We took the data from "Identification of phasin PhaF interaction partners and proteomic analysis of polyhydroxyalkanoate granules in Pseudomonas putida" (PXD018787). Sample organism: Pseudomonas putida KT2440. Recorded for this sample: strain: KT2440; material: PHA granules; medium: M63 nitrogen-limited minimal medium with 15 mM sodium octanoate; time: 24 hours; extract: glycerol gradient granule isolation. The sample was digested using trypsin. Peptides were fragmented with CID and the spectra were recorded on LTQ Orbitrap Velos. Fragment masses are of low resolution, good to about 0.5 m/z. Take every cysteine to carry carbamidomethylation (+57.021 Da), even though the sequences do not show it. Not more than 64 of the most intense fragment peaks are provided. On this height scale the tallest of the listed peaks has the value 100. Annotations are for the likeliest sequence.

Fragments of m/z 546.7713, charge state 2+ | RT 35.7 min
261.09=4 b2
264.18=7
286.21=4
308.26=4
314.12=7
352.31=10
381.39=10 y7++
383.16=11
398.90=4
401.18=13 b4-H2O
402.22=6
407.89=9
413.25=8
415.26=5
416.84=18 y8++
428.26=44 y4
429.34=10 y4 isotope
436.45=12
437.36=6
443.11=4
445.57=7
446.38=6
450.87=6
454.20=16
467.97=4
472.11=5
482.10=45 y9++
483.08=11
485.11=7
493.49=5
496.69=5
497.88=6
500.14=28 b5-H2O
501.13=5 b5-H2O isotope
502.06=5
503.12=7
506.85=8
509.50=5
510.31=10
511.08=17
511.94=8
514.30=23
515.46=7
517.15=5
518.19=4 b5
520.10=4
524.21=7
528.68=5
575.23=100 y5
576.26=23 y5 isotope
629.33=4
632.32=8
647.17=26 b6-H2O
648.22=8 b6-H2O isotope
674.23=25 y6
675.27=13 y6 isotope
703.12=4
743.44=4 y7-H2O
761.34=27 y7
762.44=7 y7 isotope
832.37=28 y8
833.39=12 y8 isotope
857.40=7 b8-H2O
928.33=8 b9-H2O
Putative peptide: EMASVM[+15.9949]PLAK (prob. 0.99)
Modifications: oxidation on M6
Molecular formula: C46H81N11O15S2
Calculated mass: 1091.5355 Da
Precursor error: -6.8 ppm
Backbone bonds with an ion: 6 of 9
Protein: DUF3313 domain-containing protein (PP_3145, Q88I56)
Location: 151-160
Precursor neutral mass: 1091.528 Da